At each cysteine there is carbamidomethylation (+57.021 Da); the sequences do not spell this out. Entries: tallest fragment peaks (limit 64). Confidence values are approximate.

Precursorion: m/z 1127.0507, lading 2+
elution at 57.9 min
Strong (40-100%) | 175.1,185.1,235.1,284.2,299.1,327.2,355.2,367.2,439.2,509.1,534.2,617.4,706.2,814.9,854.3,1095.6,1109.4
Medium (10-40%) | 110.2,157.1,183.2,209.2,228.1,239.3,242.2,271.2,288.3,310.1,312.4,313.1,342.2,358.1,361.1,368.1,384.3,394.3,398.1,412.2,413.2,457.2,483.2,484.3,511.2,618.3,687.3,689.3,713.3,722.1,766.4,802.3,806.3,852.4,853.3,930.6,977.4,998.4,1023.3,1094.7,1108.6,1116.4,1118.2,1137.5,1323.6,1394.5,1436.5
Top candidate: IAVAGVNPHAGENGLFGDEETR
ID confidence: very strong, 99%
Theoretical neutral mass: 2252.0822 Da
Error: +2.1 ppm
Bonds covered: 14 of 21
Interpreted peaks:
175.1 y1
534.2 y4
706.2 y6
1023.3 y9
1137.5 y10
1323.6 y12
1394.5 y13
766.4 y14²⁺
814.9 y15²⁺
185.1 b2
284.2 b3
355.2 b4
412.2 b5
511.2 b6
930.6 b10
384.3 a5
157.1 a2 or y1-H2O
1118.2 precursor-H2O²⁺
110.2 imm(H)

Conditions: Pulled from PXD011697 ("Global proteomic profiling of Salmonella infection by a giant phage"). Taxon: Salmonella phage SPN3US. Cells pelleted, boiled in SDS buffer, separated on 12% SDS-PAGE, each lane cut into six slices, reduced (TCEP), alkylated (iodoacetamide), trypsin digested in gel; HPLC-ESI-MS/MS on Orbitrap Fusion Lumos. The sample: material: cells; medium: M9CA medium with glucose. The protein sample was treated with trypsin for digestion. Note that the instrument was Orbitrap Fusion Lumos. Fragments were measured at unit resolution, so match them within 0.5 m/z.